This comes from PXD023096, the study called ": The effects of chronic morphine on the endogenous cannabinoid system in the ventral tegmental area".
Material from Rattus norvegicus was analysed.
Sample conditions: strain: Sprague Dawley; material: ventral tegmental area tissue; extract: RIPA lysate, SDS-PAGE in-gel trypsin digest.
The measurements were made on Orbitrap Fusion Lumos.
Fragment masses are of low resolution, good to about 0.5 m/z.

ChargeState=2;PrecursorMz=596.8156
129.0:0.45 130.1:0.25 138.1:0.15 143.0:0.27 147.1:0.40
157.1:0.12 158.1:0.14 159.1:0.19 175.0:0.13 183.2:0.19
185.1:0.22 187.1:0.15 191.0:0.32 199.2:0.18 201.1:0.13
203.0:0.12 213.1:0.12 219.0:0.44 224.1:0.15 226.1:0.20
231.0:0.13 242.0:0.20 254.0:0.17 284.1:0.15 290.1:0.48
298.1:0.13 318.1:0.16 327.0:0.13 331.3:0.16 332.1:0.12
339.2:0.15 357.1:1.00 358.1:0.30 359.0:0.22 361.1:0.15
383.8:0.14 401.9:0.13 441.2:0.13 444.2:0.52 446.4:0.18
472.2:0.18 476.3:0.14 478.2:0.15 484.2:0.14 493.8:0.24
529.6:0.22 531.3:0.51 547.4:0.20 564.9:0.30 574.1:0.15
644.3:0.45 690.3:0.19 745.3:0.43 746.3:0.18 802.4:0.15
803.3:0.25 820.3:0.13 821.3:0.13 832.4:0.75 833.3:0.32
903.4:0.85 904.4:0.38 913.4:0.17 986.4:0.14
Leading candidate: AAM[+15.9949]ASTLSSPLK (0.99)
Formula: C50H89N13O18S | Mass error: -0.2 ppm | Share of listed intensity explained: 49% | Backbone bonds with an ion: 9 of 11
Peak assignments:
147.1 y1
357.1 y3
444.2 y4
531.3 y5
644.3 y6
745.3 y7
832.4 y8
903.4 y9
143.0 b2
290.1 b3
361.1 b4
129.0 y1-H2O
242.0 y2-H2O
339.2 y3-H2O
358.1 y3 13C
746.3 y7 13C
833.3 y8 13C
904.4 y9 13C